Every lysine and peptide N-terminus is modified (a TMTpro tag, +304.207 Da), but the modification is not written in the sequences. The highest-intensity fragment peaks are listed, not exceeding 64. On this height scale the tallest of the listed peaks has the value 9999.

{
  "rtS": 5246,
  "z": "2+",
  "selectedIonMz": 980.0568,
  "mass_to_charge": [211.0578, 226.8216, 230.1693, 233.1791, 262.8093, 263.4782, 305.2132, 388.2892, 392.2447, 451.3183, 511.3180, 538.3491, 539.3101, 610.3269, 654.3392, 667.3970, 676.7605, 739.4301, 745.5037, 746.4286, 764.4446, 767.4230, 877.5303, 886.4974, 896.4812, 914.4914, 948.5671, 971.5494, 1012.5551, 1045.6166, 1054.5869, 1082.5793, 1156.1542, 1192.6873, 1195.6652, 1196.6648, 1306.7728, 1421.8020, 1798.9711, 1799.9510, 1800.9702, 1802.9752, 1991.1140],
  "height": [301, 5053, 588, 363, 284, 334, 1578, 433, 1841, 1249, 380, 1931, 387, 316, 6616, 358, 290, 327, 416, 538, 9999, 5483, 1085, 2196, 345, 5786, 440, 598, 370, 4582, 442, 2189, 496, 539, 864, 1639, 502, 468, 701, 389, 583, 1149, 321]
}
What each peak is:
* 305.2132 = intact tag
* 392.2447 = b1
* 451.3183 = y1
* 511.3180 = a2
* 538.3491 = y2
* 539.3101 = b2
* 654.3392 = b3
* 667.3970 = y3
* 739.4301 = a4
* 746.4286 = y4-H2O
* 764.4446 = y4
* 767.4230 = b4
* 877.5303 = y5
* 886.4974 = a5
* 896.4812 = b5-H2O
* 914.4914 = b5
* 948.5671 = y6
* 971.5494 = p-NH3^2
* 1045.6166 = y7
* 1054.5869 = a7
* 1082.5793 = b7
* 1192.6873 = y8
* 1195.6652 = b8
Putative peptide: SFDLFPALPESK 99%
Chemical formula: C80[13C]14H145N15[15N]4O25; Precursor error: -1.0 ppm; Explained intensity: 77%; Bond coverage: 11 of 11; Neutral mass: 1958.099 Da; Stretches of unproven order: none

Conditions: The sample was sourced from Bdellovibrio bacteriovorus HD100. Experimental condition: strain: HD100 and K-12 MG1655; material: cell pellet; genotype: wild type; medium: Ca/HEPES buffer. Protein digestion was performed with trypsin. MS instrument: Orbitrap Fusion Lumos.